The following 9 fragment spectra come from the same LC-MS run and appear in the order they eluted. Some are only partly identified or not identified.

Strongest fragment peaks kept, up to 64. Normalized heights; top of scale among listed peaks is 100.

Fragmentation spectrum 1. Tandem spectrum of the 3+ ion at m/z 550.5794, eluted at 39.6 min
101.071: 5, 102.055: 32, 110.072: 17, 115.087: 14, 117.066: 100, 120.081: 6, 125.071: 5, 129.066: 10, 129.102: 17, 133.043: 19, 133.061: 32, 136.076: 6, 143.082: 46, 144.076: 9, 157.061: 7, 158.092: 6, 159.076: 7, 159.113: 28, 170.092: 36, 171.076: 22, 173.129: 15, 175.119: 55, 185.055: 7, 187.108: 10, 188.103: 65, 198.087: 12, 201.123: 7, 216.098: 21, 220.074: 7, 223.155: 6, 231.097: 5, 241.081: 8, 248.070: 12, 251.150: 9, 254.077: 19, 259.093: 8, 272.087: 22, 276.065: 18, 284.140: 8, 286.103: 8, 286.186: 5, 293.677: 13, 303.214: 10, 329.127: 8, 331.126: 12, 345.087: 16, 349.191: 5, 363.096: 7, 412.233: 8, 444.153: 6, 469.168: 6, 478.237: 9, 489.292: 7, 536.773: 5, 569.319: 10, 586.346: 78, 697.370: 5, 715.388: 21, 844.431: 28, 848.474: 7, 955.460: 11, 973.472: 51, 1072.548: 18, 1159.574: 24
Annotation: 175.12 = y1 +R; 303.21 = y2 +K; 489.29 = y3 +W; 586.35 = y4 +P; 293.68 = y4 2+; 715.39 = y5 +E; 844.43 = y6 +E; 973.47 = y7 +E; 1072.55 = y8 +V; 536.77 = y8 2+; 1159.57 = y9 +S; 216.10 = b2 +(cam)-SA; 331.13 = b3 +D; 158.09 = y1-NH3; 286.19 = y2-NH3; 569.32 = y4-NH3; 349.19 = y5-H2O 2+; 955.46 = y7-H2O; 478.24 = y7-H2O 2+; 198.09 = b2-H2O; 117.07 = a1; 188.10 = a2; 159.11 = internal SV-CO; 187.11 = internal SV; 220.07 = internal C(cam)S-CO; 231.10 = internal EE-CO; 241.08 = internal EE-H2O; 248.07 = internal C(cam)S; 259.09 = internal EE; 276.07 = internal DC(cam); 284.14 = internal PW; 345.09 = internal DC(cam)S-H2O; 363.10 = internal DC(cam)S; 412.23 = internal PWK; 102.06 = imm(E); 133.04 = imm(C(cam))
Best candidate: (cam)-SADC(cam)SVEEEPWKR, probability 0.75

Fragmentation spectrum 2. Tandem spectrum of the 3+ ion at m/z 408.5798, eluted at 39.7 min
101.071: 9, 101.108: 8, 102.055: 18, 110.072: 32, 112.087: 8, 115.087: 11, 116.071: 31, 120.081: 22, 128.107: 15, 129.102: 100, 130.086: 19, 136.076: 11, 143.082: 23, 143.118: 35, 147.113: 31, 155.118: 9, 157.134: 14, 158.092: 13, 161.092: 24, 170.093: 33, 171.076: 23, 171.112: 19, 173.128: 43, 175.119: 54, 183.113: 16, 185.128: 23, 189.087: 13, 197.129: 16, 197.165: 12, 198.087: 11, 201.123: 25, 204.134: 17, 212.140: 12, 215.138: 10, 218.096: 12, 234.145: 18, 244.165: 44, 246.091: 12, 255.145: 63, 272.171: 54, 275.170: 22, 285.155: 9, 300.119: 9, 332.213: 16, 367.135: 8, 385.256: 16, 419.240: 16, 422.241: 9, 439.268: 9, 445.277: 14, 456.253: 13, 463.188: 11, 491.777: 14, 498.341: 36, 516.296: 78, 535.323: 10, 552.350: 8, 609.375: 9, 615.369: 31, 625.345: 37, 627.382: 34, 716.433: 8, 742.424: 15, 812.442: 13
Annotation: 175.12 = y1 +R; 272.17 = y2 +P; 812.44 = y7; 456.25 = y8 2+ +V; 491.78 = y9 2+ +A; 158.09 = y1-NH3; 255.15 = y2-NH3; 101.11 = a1; 112.09 = imm(R-NH3)
Best candidate: KLAVNMVPVPR, probability 0.75

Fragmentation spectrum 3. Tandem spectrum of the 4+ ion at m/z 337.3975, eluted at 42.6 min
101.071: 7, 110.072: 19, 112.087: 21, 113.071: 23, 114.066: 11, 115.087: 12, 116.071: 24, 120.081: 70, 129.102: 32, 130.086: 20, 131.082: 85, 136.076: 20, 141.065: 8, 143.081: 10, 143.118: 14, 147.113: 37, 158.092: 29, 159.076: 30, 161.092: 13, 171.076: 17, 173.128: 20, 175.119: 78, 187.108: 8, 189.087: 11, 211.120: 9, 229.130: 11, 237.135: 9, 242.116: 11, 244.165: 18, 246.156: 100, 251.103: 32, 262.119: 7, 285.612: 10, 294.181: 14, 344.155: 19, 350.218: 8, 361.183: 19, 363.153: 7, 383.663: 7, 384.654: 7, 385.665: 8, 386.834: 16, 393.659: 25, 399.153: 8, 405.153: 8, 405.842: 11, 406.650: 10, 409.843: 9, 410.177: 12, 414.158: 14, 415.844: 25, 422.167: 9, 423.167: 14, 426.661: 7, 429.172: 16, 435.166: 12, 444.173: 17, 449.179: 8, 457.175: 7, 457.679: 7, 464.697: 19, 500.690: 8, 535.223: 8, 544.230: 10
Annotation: 175.12 = y1 +R; 246.16 = y2 +A; 444.17 = y8 2+; 544.23 = y10 2+ +SI; 189.09 = b2 +TS; 158.09 = y1-NH3; 229.13 = y2-NH3; 406.65 = y7-H2O 2+; 435.17 = y8-H2O 2+; 535.22 = y10-H2O 2+; 171.08 = b2-H2O; 242.12 = b3-H2O; 161.09 = a2; 112.09 = imm(R-NH3)
Best candidate: TSASIGSLC(cam)ADAR, carrying a calcium ion in place of two protons (+37.947 Da) at an undetermined site, probability 0.40

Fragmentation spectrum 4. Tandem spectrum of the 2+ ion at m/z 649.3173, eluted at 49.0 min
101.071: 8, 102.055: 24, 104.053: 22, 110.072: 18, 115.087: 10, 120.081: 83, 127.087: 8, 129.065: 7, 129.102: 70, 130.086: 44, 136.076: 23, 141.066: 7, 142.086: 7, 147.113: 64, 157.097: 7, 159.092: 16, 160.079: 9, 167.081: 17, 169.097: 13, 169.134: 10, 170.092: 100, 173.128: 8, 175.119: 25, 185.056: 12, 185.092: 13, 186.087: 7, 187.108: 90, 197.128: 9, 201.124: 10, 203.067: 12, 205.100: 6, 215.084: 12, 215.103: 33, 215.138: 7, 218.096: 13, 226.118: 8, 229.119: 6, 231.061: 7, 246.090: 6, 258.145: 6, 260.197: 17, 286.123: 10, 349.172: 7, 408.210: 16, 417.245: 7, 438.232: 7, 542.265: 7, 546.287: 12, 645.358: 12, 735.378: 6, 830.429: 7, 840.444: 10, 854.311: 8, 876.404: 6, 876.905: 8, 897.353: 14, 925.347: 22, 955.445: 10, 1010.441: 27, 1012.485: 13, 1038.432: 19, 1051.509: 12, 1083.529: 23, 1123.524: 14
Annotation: 147.11 = y1 +K; 260.20 = y2 +L; 840.44 = y8; 1012.49 = y10 +GD; 1083.53 = y11 +A; 542.27 = y11 2+; 215.10 = b2 +DV; 854.31 = b9; 925.35 = b10 +A; 1038.43 = b11 +L; 129.10 = y1-H2O; 130.09 = y1-NH3; 187.11 = a2; 258.15 = a3; 897.35 = a10; 1010.44 = a11
Best candidate: DVAGDASESALLK + a sodium ion in place of a proton (+21.982 Da) (site open), probability 0.90
Protein: Sodium/potassium-transporting ATPase subunit alpha-3 (Atp1a3, Q6PIC6)
Location: 436-448

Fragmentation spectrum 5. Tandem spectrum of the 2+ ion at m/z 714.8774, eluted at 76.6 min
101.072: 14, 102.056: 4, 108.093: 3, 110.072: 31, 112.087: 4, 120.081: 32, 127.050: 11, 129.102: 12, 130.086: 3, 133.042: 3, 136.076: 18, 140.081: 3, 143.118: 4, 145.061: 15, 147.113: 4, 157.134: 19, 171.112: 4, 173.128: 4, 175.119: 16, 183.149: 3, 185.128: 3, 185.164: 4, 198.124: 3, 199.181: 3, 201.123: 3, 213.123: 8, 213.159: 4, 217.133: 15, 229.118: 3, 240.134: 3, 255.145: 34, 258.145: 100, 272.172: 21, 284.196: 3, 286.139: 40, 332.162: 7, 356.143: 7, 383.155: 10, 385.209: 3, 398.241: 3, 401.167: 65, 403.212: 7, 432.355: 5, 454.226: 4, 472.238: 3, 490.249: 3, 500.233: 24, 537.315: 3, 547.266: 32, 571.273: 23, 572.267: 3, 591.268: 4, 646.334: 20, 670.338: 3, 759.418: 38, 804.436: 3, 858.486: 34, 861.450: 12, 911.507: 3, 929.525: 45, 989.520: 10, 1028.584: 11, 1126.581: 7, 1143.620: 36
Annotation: 175.12 = y1 +R; 272.17 = y2 +P; 403.21 = y3 +M; 490.25 = y4 +S; 547.27 = y5 +G; 646.33 = y6 +V; 759.42 = y7 +L; 858.49 = y8 +V; 929.53 = y9 +A; 1028.58 = y10 +V; 1143.62 = y11 +D; 286.14 = b2 +(cam)-DL; 401.17 = b3 +D; 500.23 = b4 +V; 571.27 = b5 +A; 670.34 = b6 +V; 255.15 = y2-NH3; 472.24 = y4-H2O; 911.51 = y9-H2O; 383.16 = b3-H2O; 145.06 = a1; 258.15 = a2; 143.12 = internal VA-CO; 171.11 = internal VA; 185.16 = internal VL-CO; 201.12 = internal LD-CO; 213.16 = internal VL; 229.12 = internal LD; 284.20 = internal AVL; 385.21 = internal DVAV; 112.09 = imm(R-NH3)
Best candidate: (cam)-DLDVAVLVGSMPR, probability 0.65

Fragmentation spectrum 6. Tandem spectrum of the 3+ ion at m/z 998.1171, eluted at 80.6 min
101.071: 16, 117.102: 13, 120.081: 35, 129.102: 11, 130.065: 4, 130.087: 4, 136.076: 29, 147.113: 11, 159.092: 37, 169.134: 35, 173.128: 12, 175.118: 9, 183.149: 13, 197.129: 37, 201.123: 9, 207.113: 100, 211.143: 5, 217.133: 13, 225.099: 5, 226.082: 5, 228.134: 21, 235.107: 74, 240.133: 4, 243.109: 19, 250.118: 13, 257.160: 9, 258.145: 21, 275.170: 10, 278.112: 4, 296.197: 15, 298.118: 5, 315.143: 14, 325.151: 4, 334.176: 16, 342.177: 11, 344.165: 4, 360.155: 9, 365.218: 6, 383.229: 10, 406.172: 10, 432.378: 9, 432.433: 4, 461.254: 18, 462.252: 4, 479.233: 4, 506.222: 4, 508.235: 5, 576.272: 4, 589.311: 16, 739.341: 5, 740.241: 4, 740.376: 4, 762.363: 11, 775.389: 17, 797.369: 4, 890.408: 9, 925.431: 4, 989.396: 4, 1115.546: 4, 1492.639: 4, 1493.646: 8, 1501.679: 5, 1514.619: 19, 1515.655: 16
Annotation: 147.11 = y1 +K; 275.17 = y2 +Q; 461.25 = y3 +W; 589.31 = y5 +GA; 775.39 = y6 +W; 890.41 = y7 +D; 1514.62 = y12; 235.11 = b2 +SF; 334.18 = b3 +V; 576.27 = b5 +QN; 739.34 = b6 +Y; 129.10 = y1-H2O; 130.09 = y1-NH3; 257.16 = y2-H2O; 258.15 = y2-NH3; 207.11 = a2; 169.13 = internal PV-CO; 173.13 = internal SI-CO; 197.13 = internal PV; 201.12 = internal SI; 228.13 = internal VQ; 243.11 = internal QN; 250.12 = internal NY-CO; 278.11 = internal NY; 296.20 = internal PVV; 315.14 = internal WQ; 342.18 = internal VQN; 360.16 = internal DPF; 383.23 = internal PVVS; 406.17 = internal QNY; 101.07 = imm(Q); 120.08 = imm(F); 136.08 = imm(Y); 159.09 = imm(W)
Best candidate: SFVQNYPVVSIEDPFDQDDWGAWQK with a sodium ion in place of a proton (+21.982 Da); the site is not settled, probability 0.40

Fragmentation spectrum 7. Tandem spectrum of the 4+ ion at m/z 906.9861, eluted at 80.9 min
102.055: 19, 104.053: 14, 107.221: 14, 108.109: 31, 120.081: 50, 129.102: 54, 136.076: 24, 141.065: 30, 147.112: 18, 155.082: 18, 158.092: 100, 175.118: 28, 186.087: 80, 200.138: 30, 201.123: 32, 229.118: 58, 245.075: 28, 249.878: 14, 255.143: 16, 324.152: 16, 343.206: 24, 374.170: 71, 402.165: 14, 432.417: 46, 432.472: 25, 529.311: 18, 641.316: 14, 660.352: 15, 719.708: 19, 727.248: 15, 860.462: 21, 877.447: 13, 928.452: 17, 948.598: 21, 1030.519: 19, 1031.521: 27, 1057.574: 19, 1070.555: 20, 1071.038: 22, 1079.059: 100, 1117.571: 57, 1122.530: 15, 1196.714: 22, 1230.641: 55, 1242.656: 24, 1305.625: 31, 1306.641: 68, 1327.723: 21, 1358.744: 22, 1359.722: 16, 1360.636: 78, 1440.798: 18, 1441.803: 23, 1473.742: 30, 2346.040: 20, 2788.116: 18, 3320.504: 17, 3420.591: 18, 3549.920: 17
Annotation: 175.12 = y1 +R; 343.21 = y3 +AP; 529.31 = y5 +SV; 660.35 = y6 +M; 860.46 = y8 +SL; 1117.57 = y10 +QE; 1230.64 = y11 +L; 1358.74 = y12 +K; 1030.52 = y18 2+; 1079.06 = y19 2+ +P; 719.71 = y19 3+; 186.09 = b2 +NA; 374.17 = b4 +ST; 1242.66 = b12; 255.14 = y2-NH3; 1070.56 = y19-NH3 2+; 158.09 = a2; 201.12 = internal SL; 324.15 = internal PPE; 102.06 = imm(E); 104.05 = imm(M); 120.08 = imm(F)
Best candidate: NASTFINRPALGILPPENFVDKLQESLMSVAPR, probability 0.90
Formula: C162H262N44O48S
Precursor mass error: +0.5 ppm
Matched intensity: 46%
Cleavages seen: 13 of 32
Protein: 4-aminobutyrate aminotransferase, mitochondrial (Abat, P61922)
Location: 121-153

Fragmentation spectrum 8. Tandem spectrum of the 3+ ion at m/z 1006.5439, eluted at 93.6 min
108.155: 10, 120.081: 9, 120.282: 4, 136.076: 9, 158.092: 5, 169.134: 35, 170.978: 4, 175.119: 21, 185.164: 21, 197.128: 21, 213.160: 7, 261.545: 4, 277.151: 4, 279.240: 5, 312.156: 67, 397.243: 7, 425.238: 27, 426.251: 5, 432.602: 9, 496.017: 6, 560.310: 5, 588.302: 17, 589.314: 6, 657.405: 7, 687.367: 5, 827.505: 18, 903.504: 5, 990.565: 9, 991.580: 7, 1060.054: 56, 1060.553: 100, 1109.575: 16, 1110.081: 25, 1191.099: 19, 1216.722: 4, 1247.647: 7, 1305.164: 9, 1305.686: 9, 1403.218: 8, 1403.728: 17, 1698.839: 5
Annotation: 175.12 = y1 +R; 657.41 = y5; 827.51 = y7 +GI; 990.57 = y8 +Y; 1216.72 = y10 +LL; 1060.05 = y19 2+; 1109.58 = y20 2+ +V; 1191.10 = y21 2+ +Y; 1247.65 = y22 2+ +I; 1305.16 = y23 2+ +D; 1403.22 = y25 2+ +PV; 213.16 = b2 +IV; 158.09 = y1-NH3; 185.16 = a2; 425.24 = internal PVDI; 687.37 = internal PVDIYV; 136.08 = imm(Y); 1060.55 = y19 2+ M+1; 1110.08 = y20 2+ M+1; 1403.73 = y25 2+ M+1
Best candidate: IVPVDIYVPGC(cam)PPTAEALLYGILQLQR, carrying a sodium ion in place of a proton (+21.982 Da) at an undetermined site, probability 0.40

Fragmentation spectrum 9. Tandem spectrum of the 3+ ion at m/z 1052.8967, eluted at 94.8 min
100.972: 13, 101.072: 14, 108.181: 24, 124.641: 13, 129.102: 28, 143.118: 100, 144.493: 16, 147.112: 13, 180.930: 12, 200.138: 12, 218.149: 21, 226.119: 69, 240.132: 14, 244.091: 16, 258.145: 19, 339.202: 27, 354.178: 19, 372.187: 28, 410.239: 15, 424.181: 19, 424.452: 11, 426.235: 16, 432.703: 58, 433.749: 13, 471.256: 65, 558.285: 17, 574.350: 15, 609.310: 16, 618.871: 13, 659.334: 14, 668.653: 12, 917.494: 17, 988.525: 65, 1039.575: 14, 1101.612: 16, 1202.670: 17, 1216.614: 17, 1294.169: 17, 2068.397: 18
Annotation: 147.11 = y1 +K; 218.15 = y2 +A; 574.35 = y6; 917.49 = y9 +EDV; 988.53 = y10 +A; 1101.61 = y11 +L; 1202.67 = y12 +T; 258.15 = b2 +(cam)-LS; 372.19 = b3 +N; 471.26 = b4 +V; 558.29 = b5 +S; 1216.61 = b12; 129.10 = y1-H2O; 200.14 = y2-H2O; 240.13 = b2-H2O; 354.18 = b3-H2O; 143.12 = a1; 226.12 = internal PQ; 339.20 = internal PQL; 410.24 = internal PQLA; 426.24 = internal SPQL; 101.07 = imm(Q)
Best candidate: (cam)-LSNVSSSGSINLLESPQLATLAEDVTAALAK, probability 0.40

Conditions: The sample is from Mus musculus. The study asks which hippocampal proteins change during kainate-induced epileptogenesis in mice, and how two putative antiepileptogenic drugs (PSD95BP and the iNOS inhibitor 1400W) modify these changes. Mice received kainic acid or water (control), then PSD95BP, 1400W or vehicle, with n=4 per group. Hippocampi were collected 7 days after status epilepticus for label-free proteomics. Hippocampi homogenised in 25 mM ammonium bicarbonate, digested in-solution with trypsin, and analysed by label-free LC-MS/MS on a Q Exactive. Conditions of this sample: strain: C57BL/6J; material: hippocampus; time: 7 days after status epilepticus induction. Proteins were subjected to digestion with trypsin. These spectra were measured on Q Exactive.